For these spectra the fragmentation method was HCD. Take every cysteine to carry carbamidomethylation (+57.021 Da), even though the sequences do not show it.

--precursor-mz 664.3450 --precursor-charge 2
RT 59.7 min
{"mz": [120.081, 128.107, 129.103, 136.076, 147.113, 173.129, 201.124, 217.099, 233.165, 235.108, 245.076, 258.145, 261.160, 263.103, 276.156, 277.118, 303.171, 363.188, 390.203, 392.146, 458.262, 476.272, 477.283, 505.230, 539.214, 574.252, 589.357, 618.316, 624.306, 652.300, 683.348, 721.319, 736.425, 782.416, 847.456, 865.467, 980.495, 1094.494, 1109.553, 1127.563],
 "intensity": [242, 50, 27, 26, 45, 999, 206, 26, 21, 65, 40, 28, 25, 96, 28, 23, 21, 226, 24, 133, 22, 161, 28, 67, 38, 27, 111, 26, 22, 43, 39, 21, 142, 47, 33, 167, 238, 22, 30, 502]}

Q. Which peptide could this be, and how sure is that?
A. SIFDEFLLSEK [near certain, 99%]

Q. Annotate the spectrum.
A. 147.113 [y1] | 276.156 [y2] | 363.188 [y3] | 476.272 [y4] | 589.357 [y5] | 736.425 [y6] | 865.467 [y7] | 980.495 [y8] | 1127.563 [y9] | 201.124 [b2] | 129.103 [y1-H2O] | 258.145 [y2-H2O] | 458.262 [y4-H2O] | 847.456 [y7-H2O] | 1109.553 [y9-H2O] | 574.252 [b5-H2O] | 721.319 [b6-H2O] | 173.129 [a2] | 233.165 [int. IF-CO] | 235.108 [int. FD-CO] | 245.076 [int. DE] | 261.160 [int. IF] | 263.103 [int. FD] | 277.118 [int. EF] | 390.203 [int. EFL] | 392.146 [int. FDE] | 505.230 [int. IFDE] | 539.214 [int. FDEF] | 120.081 [imm(F)]